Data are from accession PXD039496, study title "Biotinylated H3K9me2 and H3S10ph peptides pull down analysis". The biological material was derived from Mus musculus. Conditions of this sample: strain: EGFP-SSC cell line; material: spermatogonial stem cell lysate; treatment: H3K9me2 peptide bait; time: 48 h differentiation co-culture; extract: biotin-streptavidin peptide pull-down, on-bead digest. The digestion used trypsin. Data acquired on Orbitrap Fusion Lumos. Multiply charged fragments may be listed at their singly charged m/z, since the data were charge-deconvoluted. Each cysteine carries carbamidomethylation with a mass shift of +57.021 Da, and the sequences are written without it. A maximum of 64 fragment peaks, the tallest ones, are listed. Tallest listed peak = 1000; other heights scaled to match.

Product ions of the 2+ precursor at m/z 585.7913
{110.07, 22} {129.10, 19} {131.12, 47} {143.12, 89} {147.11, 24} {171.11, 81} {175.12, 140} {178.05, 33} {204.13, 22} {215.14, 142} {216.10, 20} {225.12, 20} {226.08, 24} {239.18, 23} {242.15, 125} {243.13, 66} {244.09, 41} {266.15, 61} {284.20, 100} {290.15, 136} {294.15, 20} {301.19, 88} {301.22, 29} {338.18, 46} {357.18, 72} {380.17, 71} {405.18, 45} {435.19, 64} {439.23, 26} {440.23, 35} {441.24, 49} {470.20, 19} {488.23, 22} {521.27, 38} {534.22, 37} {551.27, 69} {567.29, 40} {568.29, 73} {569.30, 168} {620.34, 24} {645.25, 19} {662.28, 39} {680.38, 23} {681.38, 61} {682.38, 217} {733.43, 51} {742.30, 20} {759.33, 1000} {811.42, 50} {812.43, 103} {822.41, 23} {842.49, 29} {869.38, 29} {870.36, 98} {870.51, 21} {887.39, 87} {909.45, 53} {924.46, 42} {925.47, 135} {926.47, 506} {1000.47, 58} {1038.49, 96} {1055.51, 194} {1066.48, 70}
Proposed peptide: GLLQPQEDDR (confidence 0.99)
Molecular formula: C48H79N15O19 | Calculated mass: 1169.5677 Da | Error: +0.3 ppm | Explained intensity: 43% | Bond coverage: 8 of 9 | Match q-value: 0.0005 | Protein match: E3 ubiquitin-protein ligase TRIM71 (Trim71, Q1PSW8) | Precursor neutral mass: 1169.568 Da
Ion assignments: a(2) = 143.12; b(2) = 171.11; y(1) = 175.12; int. LQ = 242.15; b(3) = 284.20; y(2) = 290.15; y(6)++ = 380.17; y(3) = 405.18; y(7)-H2O++ = 435.19; y(4) = 534.22; b(6)-NH3 = 620.34; y(5)-NH3 = 645.25; y(5) = 662.28; y(6)-NH3 = 742.30; y(6) = 759.33; y(7)-H2O = 869.38; y(7)-NH3 = 870.36; y(7) = 887.39; y(8) = 1000.47